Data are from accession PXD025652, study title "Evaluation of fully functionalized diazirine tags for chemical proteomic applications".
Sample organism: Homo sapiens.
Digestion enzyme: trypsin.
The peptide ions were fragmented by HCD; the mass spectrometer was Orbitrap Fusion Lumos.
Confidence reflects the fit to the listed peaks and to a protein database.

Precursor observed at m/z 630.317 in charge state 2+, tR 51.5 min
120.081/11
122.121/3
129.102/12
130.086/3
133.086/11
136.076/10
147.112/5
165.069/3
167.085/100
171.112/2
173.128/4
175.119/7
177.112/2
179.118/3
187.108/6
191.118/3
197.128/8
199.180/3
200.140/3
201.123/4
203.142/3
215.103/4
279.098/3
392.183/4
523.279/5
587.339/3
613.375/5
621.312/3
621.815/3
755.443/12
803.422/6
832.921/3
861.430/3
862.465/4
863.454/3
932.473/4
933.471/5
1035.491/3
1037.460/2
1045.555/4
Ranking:
- DVLETDKHFR (leaning)
Peak annotations: 175.119 = y1 | 587.339 = y4 | 803.422 = y6 | 932.473 = y7 | 1045.555 = y8 | 523.279 = y8^2 | 215.103 = b2 | 187.108 = a2 | 621.312 = p-H2O^2 | 621.815 = p-NH3^2 | 120.081 = imm(F) | 933.471 = y7 13C